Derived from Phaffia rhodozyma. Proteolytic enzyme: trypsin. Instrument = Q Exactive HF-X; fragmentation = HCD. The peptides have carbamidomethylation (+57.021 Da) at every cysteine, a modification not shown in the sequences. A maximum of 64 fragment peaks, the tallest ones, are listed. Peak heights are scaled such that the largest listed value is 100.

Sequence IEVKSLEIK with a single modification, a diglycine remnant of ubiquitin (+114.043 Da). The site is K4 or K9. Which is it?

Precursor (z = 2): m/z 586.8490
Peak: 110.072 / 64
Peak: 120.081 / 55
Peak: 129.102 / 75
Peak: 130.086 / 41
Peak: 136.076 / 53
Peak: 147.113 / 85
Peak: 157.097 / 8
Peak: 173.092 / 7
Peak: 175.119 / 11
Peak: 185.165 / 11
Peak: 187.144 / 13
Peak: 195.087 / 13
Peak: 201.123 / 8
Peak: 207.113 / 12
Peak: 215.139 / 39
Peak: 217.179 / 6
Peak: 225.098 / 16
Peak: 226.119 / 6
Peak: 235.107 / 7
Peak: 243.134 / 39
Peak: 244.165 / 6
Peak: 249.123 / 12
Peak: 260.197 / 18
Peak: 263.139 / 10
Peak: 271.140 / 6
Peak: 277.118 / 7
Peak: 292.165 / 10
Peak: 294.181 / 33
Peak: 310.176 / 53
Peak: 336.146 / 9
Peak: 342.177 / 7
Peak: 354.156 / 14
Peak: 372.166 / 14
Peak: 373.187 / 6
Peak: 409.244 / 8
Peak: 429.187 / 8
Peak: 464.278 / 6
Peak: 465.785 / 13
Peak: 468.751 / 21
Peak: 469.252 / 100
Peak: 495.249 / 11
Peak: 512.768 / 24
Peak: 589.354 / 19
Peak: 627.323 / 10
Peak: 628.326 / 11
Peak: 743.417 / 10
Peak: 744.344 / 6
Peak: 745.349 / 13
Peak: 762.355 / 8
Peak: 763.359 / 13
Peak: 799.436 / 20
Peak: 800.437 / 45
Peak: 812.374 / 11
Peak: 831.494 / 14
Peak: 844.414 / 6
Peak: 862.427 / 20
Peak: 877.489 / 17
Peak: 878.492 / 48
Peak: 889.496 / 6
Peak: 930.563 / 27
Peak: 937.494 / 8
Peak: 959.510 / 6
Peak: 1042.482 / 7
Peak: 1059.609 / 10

A fit to y1 at 147.113, y2 at 260.197 and y5 at 589.354 is obtained with K4 and not with K9. The modified residue is K4: IEVK[GG]SLEIK.

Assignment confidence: very high
Explained peaks: [(129.102, "y1-H2O"), (130.086, "y1-NH3"), (147.113, "y1"), (215.139, "a2"), (243.134, "b2"), (260.197, "y2"), (465.785, "y7²⁺"), (589.354, "y5"), (831.494, "y6"), (930.563, "y7"), (1059.609, "y8")]